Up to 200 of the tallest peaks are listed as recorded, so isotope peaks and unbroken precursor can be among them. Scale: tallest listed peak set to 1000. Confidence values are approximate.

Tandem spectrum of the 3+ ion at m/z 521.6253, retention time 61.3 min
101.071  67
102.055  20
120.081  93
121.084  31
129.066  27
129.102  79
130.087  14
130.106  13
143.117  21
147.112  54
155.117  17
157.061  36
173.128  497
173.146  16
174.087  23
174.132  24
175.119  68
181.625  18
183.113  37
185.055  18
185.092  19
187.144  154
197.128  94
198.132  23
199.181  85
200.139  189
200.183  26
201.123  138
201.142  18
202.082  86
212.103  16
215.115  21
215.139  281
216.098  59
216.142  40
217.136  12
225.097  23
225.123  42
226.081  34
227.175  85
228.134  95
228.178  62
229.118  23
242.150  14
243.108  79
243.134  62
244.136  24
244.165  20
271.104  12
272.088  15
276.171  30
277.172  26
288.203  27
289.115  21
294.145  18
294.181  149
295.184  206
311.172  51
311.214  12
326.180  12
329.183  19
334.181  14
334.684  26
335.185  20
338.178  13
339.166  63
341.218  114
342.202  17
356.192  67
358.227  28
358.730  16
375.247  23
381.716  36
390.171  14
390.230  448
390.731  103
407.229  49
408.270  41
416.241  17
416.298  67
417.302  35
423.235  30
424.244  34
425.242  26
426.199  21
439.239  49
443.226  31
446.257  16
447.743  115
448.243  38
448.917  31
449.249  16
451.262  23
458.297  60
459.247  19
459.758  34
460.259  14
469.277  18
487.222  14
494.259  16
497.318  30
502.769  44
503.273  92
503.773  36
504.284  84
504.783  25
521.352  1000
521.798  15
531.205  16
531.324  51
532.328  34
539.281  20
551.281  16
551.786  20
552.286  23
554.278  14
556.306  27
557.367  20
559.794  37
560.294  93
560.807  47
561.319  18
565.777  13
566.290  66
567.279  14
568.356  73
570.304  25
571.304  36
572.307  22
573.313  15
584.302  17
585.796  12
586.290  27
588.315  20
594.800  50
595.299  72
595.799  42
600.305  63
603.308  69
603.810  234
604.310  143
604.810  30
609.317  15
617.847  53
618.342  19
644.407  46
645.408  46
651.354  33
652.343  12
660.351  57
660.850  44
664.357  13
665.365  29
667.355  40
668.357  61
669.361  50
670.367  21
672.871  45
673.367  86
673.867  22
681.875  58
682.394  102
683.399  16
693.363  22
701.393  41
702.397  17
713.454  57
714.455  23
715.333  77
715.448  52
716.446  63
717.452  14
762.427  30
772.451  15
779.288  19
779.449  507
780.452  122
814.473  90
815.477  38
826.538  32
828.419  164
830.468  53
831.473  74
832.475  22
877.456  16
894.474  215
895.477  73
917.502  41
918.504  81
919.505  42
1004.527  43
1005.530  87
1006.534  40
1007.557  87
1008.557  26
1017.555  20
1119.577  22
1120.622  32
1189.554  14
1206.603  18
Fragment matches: 101.071 = Imm-Q, 129.102 = y_1-H2O, 130.087 = y_1-NH3, 130.106 = y_1-H2O iso1, 147.112 = y_1, 173.128 = a_2, 174.132 = a_2 iso1, 183.113 = b_2-H2O, 201.123 = b_2, 244.165 = y_2, 276.171 = y_5-NH3++, 311.172 = b_3-H2O, 329.183 = b_3, 341.218 = y_3, 342.202 = internal LID, 356.192 = internal LQN, 381.716 = y_7-NH3++, 390.230 = y_7++, 390.731 = y_7++ iso1, 426.199 = b_4-NH3, 439.239 = internal PNAR, 443.226 = b_4, 447.743 = y_8++, 448.243 = y_8++ iso1, 469.277 = internal LQNL, 497.318 = y_4, 504.284 = y_9++, 504.783 = y_9++ iso1, 539.281 = b_5-NH3, 556.306 = b_5, 568.356 = y_5, 603.308 = b_11-NH3++, 617.847 = y_11++, 651.354 = b_12-H2O++, 660.351 = b_12++, 660.850 = b_12++ iso1, 665.365 = y_6-NH3, 672.871 = y_12-H2O++, 673.367 = y_12-NH3++, 673.867 = y_12-NH3++ iso1, 681.875 = y_12++, 682.394 = y_6, 683.399 = y_6 iso1, 762.427 = y_7-NH3, 779.449 = y_7, 780.452 = y_7 iso1, 877.456 = y_8-NH3, 894.474 = y_8, 895.477 = y_8 iso1, 1007.557 = y_9, 1008.557 = y_9 iso1
Candidate sequences:
#1 SLQNLIDPNARPPK, confident
Modified residues: none | Formula: C68H115N21O21 | Share of listed intensity explained: 35% | Backbone bonds with an ion: 12 of 13 | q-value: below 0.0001 | Species: Arabidopsis thaliana | Observed mass: 1561.854 Da

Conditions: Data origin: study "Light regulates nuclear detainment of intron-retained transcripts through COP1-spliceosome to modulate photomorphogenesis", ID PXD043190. The sample was taken from Arabidopsis thaliana. The study asks how light and the E3 ligase COP1 control intron retention and nuclear detainment of intron-retained transcripts through the spliceosome during Arabidopsis seedling photomorphogenesis. For this proteomics part, tagged dominant cop1-6 suppressor proteins (DCS1–DCS6) were immunoprecipitated from overexpression lines, and co-purified proteins were identified to define the DCS interactomes and their links to the spliceosome. Conditions of this sample: genotype: DCS2 overexpression (YFP tag); treatment: immunoprecipitation bait DCS2 (YFP tag). Enzyme: trypsin. Acquisition: HCD on Orbitrap Fusion.